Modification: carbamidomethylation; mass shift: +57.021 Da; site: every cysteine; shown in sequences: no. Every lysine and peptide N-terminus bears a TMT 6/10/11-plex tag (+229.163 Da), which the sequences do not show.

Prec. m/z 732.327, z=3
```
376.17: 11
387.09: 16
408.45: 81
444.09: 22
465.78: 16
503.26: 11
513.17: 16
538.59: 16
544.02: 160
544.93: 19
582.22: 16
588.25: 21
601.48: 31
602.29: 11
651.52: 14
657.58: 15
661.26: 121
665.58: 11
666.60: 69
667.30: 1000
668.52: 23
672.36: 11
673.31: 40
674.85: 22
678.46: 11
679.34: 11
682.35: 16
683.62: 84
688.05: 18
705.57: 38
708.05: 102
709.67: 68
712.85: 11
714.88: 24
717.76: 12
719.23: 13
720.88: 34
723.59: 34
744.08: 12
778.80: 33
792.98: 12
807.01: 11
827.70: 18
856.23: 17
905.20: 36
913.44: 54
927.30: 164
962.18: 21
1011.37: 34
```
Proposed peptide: VDS[Phospho]S[Phospho]SEDGVDAKPDR - weak / VDS[Phospho]SS[Phospho]EDGVDAKPDR - very weak / VDSS[Phospho]S[Phospho]EDGVDAKPDR - very weak
What each peak is, taking the likeliest candidate: 408.45 (y5^2+); 544.02 (y8^2+); 601.48 (y9^2+); 709.67 (y11^2+); 913.44 (y6-NH3); 962.18 (b14-H3PO4^2+)

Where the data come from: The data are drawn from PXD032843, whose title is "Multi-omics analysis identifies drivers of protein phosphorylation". Sample origin: Mus musculus. Experimental condition: strain: Collaborative Cross strains (mixed in multiplex); material: liver; treatment: fasted 6 hours; extract: Fe-NTA phosphopeptide enrichment; multiplexed samples: male and female mice of 58 Collaborative Cross strains plus pooled reference. Protein digestion was performed with trypsin. Fragmented using CID. Fragment tolerance: 0.5 m/z.